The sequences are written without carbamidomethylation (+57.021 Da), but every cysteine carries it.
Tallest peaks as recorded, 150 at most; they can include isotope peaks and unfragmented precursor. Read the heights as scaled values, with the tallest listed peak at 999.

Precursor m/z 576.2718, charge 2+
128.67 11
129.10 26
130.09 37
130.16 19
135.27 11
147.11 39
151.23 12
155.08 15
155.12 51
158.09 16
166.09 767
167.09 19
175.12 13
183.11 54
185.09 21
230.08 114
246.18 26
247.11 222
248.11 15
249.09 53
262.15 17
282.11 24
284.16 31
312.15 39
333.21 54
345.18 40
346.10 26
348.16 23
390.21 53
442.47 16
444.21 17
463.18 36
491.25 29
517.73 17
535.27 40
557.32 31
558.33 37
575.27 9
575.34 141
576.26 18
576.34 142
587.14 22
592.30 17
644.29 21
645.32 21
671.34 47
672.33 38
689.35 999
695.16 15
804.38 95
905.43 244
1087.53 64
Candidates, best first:
1) VM[Oxidation]TDPTTGASR [confident, 99%]
PTMs: oxidation on M2
Calculated mass: 1150.5288 Da
Error: +0.2 ppm
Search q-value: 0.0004
Source protein: Ngr1 protein (DASC09_001330, A0AAV5QDF3)
Residues: 228-238
Observed mass: 1150.529 Da
Interpreted peaks:
y7 689.35
y9 905.43
b2 247.11
y8 804.38
b2-64 183.11
y4 390.21
internal-M[Oxidation]T 249.09
y7-18 671.34
y7^2+ 345.18
y7-17 672.33
b4 463.18
b3-64 284.16
y5 491.25
b3 348.16
y2 262.15
y9-18^2+ 444.21
y6 592.30
y10-18^2+ 517.73
y1-17 158.09
b2 13C 248.11
y1 175.12

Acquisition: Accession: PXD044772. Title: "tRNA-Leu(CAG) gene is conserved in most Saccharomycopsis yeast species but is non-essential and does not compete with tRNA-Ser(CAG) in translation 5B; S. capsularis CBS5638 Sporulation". Sample source (organism): Saccharomycopsis capsularis. Sample details: strain: CBS5638; material: cells; treatment: sporulation; time: 24 days; medium: YM agar. Digestion of the proteins employed trypsin. Run on Q Exactive. Processing: isotope clusters collapsed and converted to charge 1; other peaks left as measured.